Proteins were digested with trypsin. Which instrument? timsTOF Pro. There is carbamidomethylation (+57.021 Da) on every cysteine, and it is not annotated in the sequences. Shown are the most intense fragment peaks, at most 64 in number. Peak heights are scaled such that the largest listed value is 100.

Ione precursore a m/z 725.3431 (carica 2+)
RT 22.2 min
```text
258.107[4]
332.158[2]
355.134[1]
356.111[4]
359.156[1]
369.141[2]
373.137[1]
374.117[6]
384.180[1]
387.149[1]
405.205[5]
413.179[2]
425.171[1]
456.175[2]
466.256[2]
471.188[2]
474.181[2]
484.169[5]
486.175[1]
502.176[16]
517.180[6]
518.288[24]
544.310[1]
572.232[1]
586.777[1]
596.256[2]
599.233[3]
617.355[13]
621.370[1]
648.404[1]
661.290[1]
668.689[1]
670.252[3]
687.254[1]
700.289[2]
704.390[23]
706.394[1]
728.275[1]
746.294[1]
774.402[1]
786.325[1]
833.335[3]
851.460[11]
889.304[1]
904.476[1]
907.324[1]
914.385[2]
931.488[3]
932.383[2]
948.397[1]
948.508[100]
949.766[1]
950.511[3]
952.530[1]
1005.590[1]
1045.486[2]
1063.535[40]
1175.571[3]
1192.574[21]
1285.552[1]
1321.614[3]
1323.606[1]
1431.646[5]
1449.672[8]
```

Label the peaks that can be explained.
405.205 [y3+] | 518.288 [y4+] | 617.355 [y5+] | 704.390 [y6+] | 851.460 [y7+] | 948.508 [y8+] | 1063.535 [y9+] | 1192.574 [y10+] | 1321.614 [y11+] | 258.107 [b3+] | 387.149 [b4+] | 502.176 [b5+] | 599.233 [b6+] | 746.294 [b7+] | 833.335 [b8+] | 932.383 [b9+] | 1045.486 [b10+] | 931.488 [y8-NH3+] | 1175.571 [y10-NH3+] | 369.141 [b4-H2O+] | 484.169 [b5-H2O+] | 728.275 [b7-H2O+] | 914.385 [b9-H2O+] | 359.156 [a4+] | 474.181 [a5+] | 1449.672 [parent+] | 332.158 [int PFS] | 374.117 [int EED] | 544.310 [int PFSVL]

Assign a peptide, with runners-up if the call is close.
- GAEEDPFSVLTER (confidence 99%)

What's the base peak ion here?
m/z 948.508 is labelled y8+, which refers to the last 8 residues (PFSVLTER), charge 1+.

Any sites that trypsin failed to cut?
None were missed.

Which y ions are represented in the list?
y3, y4, y5, y6, y7, y8, y9, y10 and y11.

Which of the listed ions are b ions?
b3, b4, b5, b6, b7, b8, b9 and b10.